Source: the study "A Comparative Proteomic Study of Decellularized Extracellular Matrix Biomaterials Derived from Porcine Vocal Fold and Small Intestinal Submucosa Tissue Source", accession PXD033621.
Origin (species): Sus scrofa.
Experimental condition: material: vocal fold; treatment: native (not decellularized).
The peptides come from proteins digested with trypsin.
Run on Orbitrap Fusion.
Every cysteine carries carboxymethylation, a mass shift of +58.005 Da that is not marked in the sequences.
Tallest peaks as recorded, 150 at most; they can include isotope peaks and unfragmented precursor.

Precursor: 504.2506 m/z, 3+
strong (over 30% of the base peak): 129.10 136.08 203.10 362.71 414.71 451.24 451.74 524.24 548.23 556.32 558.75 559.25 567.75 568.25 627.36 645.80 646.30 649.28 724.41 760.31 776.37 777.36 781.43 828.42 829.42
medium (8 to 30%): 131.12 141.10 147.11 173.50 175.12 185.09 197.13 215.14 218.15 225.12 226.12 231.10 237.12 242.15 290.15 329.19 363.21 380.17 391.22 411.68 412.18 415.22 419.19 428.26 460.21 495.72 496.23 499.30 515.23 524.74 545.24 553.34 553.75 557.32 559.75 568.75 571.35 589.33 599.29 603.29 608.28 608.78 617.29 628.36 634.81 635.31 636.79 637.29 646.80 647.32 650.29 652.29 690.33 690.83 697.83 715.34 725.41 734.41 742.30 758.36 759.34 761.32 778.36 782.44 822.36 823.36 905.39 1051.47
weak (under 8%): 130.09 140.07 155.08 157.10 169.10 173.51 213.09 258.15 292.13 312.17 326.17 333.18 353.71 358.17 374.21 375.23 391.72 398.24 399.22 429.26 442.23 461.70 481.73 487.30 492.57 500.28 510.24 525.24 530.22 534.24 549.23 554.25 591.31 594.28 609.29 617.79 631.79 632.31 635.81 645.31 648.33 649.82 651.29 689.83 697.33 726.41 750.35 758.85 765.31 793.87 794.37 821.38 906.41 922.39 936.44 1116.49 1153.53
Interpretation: VKELTYQTEEDR, probability 0.99
Modified residues: none
Calculated mass: 1509.7311 Da
Error: -0.7 ppm
Cleavages seen: 7 of 11
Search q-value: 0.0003
Measured neutral mass: 1509.730 Da
Ion assignments: 136.08 -> imm Y | 175.12 -> y1 | 290.15 -> y2 | 380.17 -> y6-H2O 2+ | 419.19 -> y3 | 461.70 -> y7-H2O 2+ | 530.22 -> y4-H2O | 548.23 -> y4 | 549.23 -> y4 isotope | 553.34 -> b5-H2O | 571.35 -> b5 | 649.28 -> y5 | 650.29 -> y5 isotope | 651.29 -> y5 2nd isotope | 697.33 -> y11-H2O 2+ | 697.83 -> y11-NH3 2+ | 734.41 -> b6 | 760.31 -> y6-NH3 | 761.32 -> y6-NH3 isotope | 922.39 -> y7-H2O